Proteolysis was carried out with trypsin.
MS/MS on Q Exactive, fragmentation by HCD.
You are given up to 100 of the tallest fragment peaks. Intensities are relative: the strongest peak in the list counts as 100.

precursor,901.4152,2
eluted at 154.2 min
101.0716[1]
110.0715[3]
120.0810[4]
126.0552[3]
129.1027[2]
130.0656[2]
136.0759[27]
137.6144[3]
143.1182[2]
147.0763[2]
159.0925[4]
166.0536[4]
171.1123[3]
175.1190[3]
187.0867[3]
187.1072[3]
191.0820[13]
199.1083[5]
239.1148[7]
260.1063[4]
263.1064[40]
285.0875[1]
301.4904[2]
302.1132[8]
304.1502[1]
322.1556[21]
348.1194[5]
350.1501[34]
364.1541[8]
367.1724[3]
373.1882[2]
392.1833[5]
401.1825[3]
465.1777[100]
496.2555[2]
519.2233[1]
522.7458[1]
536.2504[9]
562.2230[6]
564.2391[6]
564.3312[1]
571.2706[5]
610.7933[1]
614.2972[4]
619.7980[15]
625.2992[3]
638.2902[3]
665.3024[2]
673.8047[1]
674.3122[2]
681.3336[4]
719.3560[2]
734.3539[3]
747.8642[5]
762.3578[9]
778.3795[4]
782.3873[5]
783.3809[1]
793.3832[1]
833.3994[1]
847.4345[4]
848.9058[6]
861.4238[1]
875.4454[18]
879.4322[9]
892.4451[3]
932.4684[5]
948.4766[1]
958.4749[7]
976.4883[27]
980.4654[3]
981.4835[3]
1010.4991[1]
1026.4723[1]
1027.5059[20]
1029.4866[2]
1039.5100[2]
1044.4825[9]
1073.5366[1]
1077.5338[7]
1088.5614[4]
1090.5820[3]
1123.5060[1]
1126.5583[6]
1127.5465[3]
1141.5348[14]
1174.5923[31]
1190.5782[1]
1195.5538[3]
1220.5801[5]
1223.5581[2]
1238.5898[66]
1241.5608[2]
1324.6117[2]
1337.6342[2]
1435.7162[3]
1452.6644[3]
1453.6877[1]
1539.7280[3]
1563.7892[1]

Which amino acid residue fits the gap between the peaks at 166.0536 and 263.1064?
Delta = 97.0528; match: proline (P) (residue mass 97.0528).

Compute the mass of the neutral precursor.
M = (m/z − 1.00728) × 2 = 1800.816 Da.

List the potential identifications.
- YWDVPPPGFEHITPM(ox) [0.99]

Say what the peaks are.
110.0715 → immonium H
120.0810 → immonium F
136.0759 → immonium Y
159.0925 → immonium W
166.0536 → y1
199.1083 → y2-CH4SO
263.1064 → y2
302.1132 → int(WD)
322.1556 → a2
350.1501 → b2
364.1541 → y3
401.1825 → int(WDV)
465.1777 → b3
496.2555 → int(PPPGF)
522.7458 → y9²⁺
571.2706 → y10²⁺
610.7933 → y11-H2O²⁺
614.2972 → y5
619.7980 → y11²⁺
625.2992 → int(PPPGFE)
665.3024 → int(PPGFEH)
681.3336 → int(PGFEHI)
1026.4723 → y9-H2O
1044.4825 → y9
1077.5338 → y10-CH4SO
1141.5348 → y10
1174.5923 → y11-CH4SO
1220.5801 → y11-H2O
1238.5898 → y11
1539.7280 → b13